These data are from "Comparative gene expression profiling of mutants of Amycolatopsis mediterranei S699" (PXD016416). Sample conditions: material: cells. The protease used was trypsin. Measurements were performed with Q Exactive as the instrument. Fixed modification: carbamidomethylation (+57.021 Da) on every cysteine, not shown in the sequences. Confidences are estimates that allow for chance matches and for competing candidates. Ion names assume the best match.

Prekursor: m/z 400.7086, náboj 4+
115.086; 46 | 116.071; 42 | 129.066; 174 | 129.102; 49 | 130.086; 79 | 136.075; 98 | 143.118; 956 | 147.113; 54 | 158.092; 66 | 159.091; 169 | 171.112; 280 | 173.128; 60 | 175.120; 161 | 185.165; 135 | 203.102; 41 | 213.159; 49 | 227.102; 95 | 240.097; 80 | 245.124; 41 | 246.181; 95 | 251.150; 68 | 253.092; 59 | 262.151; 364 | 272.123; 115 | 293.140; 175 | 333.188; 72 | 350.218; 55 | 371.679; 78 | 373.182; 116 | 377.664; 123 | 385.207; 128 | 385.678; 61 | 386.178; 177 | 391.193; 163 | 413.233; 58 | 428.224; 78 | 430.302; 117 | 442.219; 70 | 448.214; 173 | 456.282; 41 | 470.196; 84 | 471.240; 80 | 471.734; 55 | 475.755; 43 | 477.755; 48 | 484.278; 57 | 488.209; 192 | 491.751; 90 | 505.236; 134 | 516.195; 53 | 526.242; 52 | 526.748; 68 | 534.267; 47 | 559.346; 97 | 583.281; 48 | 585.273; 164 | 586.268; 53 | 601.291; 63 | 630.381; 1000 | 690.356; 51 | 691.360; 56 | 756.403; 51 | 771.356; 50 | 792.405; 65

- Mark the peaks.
  175.120: y1; 262.151: y2; 391.193: y3; 505.236: y4; 213.159: b2; 350.218: b3; 756.403: b6; 491.751: b8²⁺; 158.092: y1-NH3; 245.124: y2-NH3; 373.182: y3-H2O; 488.209: y4-NH3; 601.291: y5-NH3; 185.165: a2; 136.075: immonium Y

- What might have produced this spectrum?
  VLHDKYPELNESR (prob. 99%)
Likely also present: EQGLWHDASR (3+, m/z 400.19): 333.188: y3; 448.214: y4; 585.273: y5; 771.356: y6